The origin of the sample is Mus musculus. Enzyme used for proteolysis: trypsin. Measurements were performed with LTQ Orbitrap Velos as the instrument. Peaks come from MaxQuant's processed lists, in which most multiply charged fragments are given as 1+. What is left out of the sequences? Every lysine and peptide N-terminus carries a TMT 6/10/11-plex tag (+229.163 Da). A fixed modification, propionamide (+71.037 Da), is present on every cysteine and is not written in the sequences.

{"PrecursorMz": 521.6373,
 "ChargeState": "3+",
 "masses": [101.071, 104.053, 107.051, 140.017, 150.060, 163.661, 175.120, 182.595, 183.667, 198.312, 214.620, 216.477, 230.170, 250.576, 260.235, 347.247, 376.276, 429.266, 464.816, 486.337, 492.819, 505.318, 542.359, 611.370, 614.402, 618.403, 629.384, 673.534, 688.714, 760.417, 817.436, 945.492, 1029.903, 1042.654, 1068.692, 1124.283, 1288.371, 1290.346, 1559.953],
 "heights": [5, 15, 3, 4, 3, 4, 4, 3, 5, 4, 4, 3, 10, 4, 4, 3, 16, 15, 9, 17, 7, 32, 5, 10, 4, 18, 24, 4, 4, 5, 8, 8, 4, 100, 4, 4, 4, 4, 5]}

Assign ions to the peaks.
376.28: y1, 505.32: y2, 618.40: y3, 429.27: b2, 542.36: b3, 629.38: b4, 760.42: b5, 817.44: b6, 945.49: b7, 611.37: b4-H2O, 101.07: imm Q, 104.05: imm M, 230.17: whole tag

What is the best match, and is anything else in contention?
AQISMGQLEK
P(correct): 99%
Could also be: n/a

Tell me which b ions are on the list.
b2, b3, b4, b5, b6 and b7.